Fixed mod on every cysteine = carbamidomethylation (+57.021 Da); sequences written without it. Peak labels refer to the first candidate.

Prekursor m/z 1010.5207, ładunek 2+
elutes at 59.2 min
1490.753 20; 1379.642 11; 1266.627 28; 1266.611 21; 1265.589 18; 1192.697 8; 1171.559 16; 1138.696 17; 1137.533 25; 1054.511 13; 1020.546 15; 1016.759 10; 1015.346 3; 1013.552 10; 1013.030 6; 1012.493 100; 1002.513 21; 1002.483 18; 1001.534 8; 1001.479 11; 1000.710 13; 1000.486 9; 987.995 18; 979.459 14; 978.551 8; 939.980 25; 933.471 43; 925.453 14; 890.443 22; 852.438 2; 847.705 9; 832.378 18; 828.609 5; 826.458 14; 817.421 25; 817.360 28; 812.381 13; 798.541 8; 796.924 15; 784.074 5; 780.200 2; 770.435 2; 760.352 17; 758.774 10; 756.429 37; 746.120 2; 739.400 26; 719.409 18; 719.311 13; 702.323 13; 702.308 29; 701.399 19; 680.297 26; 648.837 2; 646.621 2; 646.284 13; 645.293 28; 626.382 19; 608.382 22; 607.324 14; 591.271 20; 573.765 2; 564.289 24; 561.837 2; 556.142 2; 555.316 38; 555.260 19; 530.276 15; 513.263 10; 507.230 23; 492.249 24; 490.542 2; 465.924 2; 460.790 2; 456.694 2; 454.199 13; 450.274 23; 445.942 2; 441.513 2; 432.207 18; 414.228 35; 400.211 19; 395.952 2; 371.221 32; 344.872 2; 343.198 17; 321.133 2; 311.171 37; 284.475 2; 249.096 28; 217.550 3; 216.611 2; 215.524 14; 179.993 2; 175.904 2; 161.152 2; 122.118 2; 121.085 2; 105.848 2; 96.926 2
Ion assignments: nothing assigned
First choice: no confident match

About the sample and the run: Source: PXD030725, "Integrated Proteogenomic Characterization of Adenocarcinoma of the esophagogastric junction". Source species: Homo sapiens. Sample conditions: material: esophagogastric junction tissue. Cleavage enzyme: trypsin. MS used: autoflex.